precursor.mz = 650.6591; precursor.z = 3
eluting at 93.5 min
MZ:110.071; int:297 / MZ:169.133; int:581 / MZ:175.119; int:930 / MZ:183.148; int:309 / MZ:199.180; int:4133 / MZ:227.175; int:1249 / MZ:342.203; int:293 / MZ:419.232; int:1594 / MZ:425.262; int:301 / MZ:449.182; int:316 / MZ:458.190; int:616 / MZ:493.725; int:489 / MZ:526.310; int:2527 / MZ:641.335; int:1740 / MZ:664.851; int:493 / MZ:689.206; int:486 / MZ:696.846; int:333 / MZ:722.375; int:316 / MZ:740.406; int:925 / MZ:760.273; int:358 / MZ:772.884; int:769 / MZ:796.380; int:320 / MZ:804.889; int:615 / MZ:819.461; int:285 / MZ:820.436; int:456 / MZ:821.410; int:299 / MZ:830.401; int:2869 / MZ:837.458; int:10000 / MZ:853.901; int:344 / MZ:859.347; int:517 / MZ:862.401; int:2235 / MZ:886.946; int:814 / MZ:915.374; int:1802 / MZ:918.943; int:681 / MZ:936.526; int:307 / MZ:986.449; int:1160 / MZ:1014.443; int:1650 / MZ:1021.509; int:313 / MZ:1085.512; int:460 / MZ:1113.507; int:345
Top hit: LLDTDTSM(ox)VVPVDTHIR, carrying a sodium ion in place of a proton (+21.982 Da) at an undetermined site (prob. 90%)
Fragment matches:
y1	175.12
y3	425.26
y4	526.31
y5	641.34
y6	740.41
y7	837.46
y7++	419.23
y8	936.53
y14++	804.89
y15++	862.40
y16++	918.94
b2	227.18
b3	342.20
b8	915.37
b9	1014.44
b10	1113.51
y7-NH3	820.44
y14-CH4SO++	772.88
y14-NH3++	796.38
y15-CH4SO++	830.40
y16-CH4SO++	886.95
a2	199.18
a9	986.45
a10	1085.51
immonium H	110.07

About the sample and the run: Derived from Saccharomyces cerevisiae. The proteins underwent trypsin digestion. Spectra from Orbitrap Exploris 480.